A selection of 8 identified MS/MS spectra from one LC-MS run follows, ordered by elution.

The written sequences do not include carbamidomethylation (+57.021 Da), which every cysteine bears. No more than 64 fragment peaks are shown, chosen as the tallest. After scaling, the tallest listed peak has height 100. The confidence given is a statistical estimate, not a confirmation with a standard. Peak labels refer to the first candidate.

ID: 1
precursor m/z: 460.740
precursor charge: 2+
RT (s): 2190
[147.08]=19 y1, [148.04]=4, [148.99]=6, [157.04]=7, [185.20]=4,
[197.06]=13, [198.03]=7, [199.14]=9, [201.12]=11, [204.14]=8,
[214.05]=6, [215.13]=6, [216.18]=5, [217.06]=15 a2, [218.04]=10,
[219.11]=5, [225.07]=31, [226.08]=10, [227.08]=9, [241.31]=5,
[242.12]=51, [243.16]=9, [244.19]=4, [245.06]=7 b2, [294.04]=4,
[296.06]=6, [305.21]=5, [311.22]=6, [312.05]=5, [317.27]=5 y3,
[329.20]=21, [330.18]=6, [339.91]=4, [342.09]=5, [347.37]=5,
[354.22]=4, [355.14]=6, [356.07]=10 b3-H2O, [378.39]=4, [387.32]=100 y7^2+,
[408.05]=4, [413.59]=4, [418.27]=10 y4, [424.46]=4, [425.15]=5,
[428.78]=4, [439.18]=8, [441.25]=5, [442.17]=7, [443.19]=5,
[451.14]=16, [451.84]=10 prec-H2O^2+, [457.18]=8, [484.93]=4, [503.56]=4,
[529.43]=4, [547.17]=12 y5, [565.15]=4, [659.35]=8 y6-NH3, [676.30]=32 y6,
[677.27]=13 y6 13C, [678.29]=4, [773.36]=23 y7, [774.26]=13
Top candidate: FPEETVAK - 99%
Share of listed intensity explained: 40%
Protein: Acyl-CoA dehydrogenase, C-terminal domain protein (HMPREF0389_00744, D6GPX1)
Observed mass: 919.465 Da

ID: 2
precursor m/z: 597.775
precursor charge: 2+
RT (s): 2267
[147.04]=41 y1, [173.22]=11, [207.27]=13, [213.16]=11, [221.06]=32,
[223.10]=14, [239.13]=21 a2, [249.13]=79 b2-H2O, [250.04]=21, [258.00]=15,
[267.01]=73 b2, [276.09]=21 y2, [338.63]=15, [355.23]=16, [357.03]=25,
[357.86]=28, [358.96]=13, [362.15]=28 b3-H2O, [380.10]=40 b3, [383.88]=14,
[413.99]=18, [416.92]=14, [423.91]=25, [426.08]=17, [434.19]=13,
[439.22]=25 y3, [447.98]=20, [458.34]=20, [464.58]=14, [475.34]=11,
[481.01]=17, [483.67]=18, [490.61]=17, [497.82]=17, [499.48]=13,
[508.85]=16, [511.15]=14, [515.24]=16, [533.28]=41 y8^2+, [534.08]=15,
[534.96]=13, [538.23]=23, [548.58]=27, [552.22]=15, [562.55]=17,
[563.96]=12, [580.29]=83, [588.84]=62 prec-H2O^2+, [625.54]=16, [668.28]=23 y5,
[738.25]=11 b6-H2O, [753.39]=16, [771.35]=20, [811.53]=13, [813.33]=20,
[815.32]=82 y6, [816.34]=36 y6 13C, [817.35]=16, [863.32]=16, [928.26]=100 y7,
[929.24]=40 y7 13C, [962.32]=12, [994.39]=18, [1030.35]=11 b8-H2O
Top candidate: EHLFNDYEK - 99%
Share of listed intensity explained: 46%
Protein: YARHG domain-containing protein (HMPREF0389_01409, D6GTH1)
Observed mass: 1193.535 Da

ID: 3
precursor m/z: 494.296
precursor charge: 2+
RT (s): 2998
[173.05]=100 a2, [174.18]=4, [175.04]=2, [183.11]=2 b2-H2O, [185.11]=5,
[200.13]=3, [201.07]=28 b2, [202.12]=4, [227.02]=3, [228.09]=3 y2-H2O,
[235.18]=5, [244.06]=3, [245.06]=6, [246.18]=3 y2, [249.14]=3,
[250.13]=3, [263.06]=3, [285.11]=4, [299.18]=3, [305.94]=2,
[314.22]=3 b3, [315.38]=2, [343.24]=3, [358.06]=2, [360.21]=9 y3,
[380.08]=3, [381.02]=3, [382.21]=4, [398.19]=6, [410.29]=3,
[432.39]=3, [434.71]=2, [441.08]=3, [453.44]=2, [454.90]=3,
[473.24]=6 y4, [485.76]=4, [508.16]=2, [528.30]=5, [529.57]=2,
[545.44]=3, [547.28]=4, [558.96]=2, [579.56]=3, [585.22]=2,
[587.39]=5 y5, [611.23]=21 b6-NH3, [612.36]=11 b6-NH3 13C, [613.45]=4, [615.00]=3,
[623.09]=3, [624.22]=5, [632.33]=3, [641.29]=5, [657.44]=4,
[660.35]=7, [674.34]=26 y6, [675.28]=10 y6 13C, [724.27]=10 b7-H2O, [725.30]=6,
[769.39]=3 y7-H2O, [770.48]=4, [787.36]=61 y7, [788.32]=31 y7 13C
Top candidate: TVLSNLNVK - 99%
Share of listed intensity explained: 67%
Protein: S-layer domain protein (HMPREF0389_01452, D6GTL4)
Observed mass: 986.577 Da

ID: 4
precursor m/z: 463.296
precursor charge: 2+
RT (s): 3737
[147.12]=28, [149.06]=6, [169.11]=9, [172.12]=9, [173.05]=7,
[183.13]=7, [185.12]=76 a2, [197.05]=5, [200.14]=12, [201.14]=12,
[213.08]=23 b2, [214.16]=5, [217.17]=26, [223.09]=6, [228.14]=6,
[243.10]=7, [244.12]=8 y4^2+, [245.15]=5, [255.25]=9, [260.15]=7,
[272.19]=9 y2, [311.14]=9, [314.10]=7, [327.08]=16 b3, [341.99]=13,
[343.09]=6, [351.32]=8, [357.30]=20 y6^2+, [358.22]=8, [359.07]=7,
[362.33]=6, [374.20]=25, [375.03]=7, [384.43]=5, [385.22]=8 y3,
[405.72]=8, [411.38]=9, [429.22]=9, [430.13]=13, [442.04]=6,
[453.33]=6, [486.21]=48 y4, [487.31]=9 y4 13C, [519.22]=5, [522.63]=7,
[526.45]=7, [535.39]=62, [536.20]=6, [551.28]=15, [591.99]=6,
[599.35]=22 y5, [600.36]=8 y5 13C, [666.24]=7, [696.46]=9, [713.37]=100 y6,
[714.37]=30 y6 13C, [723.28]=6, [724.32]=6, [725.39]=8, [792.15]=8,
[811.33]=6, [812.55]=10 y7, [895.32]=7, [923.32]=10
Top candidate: LVNITLPR - 99%
Share of listed intensity explained: 44%
Protein: Large ribosomal subunit protein uL5 (rplE, D6GQ60)
Observed mass: 924.577 Da

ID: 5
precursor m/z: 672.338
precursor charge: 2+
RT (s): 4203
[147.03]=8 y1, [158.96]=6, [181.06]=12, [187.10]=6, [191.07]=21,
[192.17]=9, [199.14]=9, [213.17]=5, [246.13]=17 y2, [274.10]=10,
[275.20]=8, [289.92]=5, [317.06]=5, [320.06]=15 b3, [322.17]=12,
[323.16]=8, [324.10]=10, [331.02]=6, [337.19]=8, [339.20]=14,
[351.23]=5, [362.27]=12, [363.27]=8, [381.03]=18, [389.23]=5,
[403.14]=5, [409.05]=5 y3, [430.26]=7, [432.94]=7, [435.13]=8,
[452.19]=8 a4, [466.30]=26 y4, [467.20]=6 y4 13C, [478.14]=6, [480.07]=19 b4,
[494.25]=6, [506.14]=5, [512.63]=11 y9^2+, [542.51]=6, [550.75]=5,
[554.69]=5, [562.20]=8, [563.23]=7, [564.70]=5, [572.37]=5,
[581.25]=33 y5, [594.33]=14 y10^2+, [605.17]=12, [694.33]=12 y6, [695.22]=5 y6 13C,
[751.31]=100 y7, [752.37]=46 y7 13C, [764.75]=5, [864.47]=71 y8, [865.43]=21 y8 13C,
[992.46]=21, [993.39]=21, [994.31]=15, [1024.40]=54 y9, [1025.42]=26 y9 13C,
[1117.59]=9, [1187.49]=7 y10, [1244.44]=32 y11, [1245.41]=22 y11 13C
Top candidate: VGYCLGIDGYVK - 99%
Share of listed intensity explained: 60%
Protein: DUF3783 domain-containing protein (HMPREF0389_00395, D6GS39)
Observed mass: 1342.661 Da

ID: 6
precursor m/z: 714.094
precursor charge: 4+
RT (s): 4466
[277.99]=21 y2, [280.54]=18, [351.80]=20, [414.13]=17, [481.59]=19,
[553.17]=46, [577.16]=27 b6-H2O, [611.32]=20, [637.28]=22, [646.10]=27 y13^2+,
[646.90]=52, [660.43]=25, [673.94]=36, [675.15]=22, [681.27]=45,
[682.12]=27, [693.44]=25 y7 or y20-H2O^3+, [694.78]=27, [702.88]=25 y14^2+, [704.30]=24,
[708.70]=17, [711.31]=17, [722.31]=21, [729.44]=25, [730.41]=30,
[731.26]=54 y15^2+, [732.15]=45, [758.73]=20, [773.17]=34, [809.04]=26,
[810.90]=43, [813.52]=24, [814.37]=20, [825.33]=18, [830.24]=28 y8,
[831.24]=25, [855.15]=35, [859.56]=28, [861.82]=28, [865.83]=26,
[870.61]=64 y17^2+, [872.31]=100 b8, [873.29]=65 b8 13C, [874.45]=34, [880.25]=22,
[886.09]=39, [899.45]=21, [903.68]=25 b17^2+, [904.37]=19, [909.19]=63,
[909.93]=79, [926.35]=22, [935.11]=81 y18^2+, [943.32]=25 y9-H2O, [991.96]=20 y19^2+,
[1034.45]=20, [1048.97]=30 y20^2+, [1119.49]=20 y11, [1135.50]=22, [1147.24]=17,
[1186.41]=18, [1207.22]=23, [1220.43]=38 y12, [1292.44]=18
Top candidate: IHGISSYNIEDYGLATASMHGSGLTMK - 99%
Share of listed intensity explained: 34%
Protein: 2,4-diaminopentanoate dehydrogenase C-terminal domain-containing protein (HMPREF0389_01077, D6GQV1)
Observed mass: 2852.347 Da

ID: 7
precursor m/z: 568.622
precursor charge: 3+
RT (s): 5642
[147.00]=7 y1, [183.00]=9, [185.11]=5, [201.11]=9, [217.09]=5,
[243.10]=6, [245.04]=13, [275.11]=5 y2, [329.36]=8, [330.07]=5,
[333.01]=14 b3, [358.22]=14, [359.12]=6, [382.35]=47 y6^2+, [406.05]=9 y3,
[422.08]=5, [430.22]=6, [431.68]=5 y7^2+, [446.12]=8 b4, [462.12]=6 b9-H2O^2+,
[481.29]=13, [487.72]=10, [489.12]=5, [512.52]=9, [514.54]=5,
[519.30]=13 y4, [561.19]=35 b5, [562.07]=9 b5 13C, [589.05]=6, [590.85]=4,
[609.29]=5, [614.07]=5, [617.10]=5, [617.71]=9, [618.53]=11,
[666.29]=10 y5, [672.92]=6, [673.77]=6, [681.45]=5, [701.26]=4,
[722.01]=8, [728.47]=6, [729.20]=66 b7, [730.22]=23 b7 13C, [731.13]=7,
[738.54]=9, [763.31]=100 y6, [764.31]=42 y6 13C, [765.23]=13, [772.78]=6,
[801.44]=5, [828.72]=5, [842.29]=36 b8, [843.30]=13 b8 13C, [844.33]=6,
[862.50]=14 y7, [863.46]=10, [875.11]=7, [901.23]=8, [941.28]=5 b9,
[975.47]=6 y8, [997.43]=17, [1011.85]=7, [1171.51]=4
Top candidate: CGDIDPAIVPFLMQK - 99%
Share of listed intensity explained: 60%
Protein: Acetate kinase (ackA, D6GU68)
Observed mass: 1702.844 Da

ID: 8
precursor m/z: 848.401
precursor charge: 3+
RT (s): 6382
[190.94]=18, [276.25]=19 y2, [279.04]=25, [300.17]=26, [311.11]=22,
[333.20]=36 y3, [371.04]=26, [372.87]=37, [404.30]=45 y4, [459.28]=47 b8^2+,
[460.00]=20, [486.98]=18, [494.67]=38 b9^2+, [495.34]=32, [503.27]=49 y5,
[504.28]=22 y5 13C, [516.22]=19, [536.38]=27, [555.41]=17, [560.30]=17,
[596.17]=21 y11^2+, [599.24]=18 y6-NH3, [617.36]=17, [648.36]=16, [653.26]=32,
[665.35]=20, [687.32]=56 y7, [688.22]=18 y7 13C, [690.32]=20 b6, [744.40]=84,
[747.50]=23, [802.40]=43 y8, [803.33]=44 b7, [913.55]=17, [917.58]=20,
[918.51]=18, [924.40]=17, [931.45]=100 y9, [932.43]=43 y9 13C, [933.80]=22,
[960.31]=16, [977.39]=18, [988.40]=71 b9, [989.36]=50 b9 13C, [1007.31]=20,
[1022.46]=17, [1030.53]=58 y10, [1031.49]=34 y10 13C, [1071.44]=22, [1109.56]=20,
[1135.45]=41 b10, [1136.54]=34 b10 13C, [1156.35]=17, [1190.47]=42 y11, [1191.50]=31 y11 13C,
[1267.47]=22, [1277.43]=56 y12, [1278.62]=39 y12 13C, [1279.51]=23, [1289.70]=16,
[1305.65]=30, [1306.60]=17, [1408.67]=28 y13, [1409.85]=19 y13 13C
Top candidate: KDM[Oxidation]EVALNAFMSCVEDALVAGEK - 99%
Share of listed intensity explained: 57%
Protein: DNA-binding protein HU (hup, D6GS02)
Observed mass: 2542.181 Da

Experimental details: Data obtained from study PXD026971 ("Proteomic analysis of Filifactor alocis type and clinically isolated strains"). Species of origin: Filifactor alocis. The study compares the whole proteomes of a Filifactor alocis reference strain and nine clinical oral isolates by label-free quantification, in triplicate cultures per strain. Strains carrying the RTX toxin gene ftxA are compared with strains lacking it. Plate-grown cells (FAA, anaerobic, 3 days) suspended in PBS, digested with PreOmics iST kit; nano-LC C18 (EASY-Spray) 110 min gradient, Orbitrap Fusion DDA, HCD ion trap MS/MS; pooled reference sample for Progenesis label-free quantification. Enzyme: trypsin. The measurements used Orbitrap Fusion as the mass spectrometer and HCD for fragmentation. Fragment m/z values are accurate only to about 0.5.